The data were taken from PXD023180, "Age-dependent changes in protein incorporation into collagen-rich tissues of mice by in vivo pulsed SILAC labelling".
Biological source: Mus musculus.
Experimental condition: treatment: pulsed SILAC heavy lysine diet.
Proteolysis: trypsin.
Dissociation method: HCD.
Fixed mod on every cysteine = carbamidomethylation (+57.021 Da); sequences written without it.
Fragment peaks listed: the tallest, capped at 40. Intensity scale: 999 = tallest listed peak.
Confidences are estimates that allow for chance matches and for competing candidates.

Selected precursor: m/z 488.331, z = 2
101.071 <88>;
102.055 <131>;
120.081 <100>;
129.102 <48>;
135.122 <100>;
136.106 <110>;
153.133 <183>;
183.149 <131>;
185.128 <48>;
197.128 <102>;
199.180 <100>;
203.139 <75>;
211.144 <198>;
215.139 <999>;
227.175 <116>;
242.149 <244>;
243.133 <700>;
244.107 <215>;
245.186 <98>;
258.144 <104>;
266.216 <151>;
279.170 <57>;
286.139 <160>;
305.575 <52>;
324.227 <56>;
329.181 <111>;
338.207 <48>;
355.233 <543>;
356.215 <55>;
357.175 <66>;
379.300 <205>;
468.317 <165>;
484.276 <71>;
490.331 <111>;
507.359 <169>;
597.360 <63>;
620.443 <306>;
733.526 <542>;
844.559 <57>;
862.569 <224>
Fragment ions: 153.133 (y1), 266.216 (y2), 379.300 (y3), 507.359 (y4), 620.443 (y5), 733.526 (y6), 862.569 (y7), 243.133 (b2), 356.215 (b3), 597.360 (b5), 135.122 (y1-18), 136.106 (y1-17), 490.331 (y4-17), 844.559 (y7-18), 338.207 (b3-18), 215.139 (a2), 199.180 (internal IL-28), 227.175 (internal IL), 242.149 (internal LQ), 355.233 (internal ILQ), 468.317 (internal ILQL), 484.276 (internal EILQ), 101.071 (Imm-Q), 102.055 (Imm-E)
Top hit: LEILQLLK(+6)
Certainty: 50%
Close rivals: LEILQIIK(+6) (50%)
The I/L forms fit the peaks equally well.
Precursor neutral mass: 974.647 Da